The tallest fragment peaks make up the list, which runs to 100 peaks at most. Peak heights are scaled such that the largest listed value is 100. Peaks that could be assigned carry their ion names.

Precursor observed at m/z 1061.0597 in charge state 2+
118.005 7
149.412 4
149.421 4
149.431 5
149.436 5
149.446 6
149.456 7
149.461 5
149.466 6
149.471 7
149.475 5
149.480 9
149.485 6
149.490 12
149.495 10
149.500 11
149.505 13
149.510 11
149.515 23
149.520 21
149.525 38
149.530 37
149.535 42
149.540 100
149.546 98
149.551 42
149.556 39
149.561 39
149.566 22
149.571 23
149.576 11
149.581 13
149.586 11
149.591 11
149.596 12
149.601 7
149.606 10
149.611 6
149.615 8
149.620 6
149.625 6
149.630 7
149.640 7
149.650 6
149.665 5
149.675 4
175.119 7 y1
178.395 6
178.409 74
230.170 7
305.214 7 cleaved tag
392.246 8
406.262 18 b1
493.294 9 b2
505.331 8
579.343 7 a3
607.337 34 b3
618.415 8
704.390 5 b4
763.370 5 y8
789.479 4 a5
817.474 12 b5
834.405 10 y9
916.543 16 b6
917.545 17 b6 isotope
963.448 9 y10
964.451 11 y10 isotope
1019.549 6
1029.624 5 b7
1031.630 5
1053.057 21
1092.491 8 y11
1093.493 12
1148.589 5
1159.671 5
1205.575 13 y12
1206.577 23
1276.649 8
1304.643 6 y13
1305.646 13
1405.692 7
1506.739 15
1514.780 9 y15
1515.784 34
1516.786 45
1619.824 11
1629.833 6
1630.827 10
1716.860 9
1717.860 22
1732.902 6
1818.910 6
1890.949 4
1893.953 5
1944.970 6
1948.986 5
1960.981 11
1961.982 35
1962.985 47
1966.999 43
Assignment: [+304.2071]-TSNPLVLEEASASQAGSR - probable, 90%
Modifications: a TMTpro tag on the N-terminus
Chemical formula: C82[13C]7H150N24[15N]2O33
Monoisotopic mass: 2120.1034 Da
Bond coverage: 11 of 17
Protein match: ATP-binding cassette sub-family F member 3 (ABCF3, Q9NUQ8)
Observed mass: 2120.105 Da

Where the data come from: Sample species: Homo sapiens. The study asks whether O-acetyl-ADP-ribose, a byproduct of sirtuin deacetylation, and related metabolites bind proteins. HCT116 cell lysates were treated with water or each metabolite, heated over a temperature gradient, and the soluble proteome was quantified in one TMTpro multiplex using a proteome integral solubility (PISA) assay. The runs are basic reversed-phase fractions of that single multiplex. The digest was prepared with trypsin. Fragmentation by HCD; spectra measured on Orbitrap Fusion Lumos.